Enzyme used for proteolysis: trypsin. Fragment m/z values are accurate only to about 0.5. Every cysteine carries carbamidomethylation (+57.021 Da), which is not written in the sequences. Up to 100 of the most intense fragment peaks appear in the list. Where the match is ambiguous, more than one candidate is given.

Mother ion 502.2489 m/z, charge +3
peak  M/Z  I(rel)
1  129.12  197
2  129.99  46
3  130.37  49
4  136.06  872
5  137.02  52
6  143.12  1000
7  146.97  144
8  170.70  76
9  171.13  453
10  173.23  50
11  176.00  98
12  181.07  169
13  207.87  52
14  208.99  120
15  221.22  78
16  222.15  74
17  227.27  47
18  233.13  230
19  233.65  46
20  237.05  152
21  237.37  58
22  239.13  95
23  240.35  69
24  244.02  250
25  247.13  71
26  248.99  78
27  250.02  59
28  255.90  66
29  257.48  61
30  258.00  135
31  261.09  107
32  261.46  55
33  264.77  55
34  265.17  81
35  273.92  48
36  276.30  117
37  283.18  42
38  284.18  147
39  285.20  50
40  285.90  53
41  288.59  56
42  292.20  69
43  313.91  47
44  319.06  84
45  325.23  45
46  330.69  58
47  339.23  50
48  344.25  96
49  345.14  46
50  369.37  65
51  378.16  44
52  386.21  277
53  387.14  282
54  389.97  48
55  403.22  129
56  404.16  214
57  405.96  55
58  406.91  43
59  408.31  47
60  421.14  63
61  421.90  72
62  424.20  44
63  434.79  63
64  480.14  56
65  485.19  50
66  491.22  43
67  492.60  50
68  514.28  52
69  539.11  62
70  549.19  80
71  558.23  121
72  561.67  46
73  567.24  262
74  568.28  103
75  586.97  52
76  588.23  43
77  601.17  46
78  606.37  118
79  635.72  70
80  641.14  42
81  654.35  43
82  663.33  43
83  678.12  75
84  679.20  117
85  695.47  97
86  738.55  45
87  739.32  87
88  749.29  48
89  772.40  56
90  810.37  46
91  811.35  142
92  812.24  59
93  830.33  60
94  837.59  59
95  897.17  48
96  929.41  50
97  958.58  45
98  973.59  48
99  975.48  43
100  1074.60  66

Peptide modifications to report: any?
No, nothing to report.

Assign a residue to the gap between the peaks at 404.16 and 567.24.
Gap 163.08: tyrosine (Y), residue mass 163.06.

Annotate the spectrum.
146.97	y1 +K
404.16	y3 +QE
567.24	y4 +Y
171.13	b2 +AV
284.18	b3 +L
129.12	y1-H2O
386.21	y3-H2O
387.14	y3-NH3
514.28	b5-H2O
606.37	b10-H2O²⁺
143.12	a2
403.22	a4
695.47	y5 or b6
136.06	immonium Y
568.28	y4+i

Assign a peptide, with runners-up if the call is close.
  AVLFTYDQYQEK	99%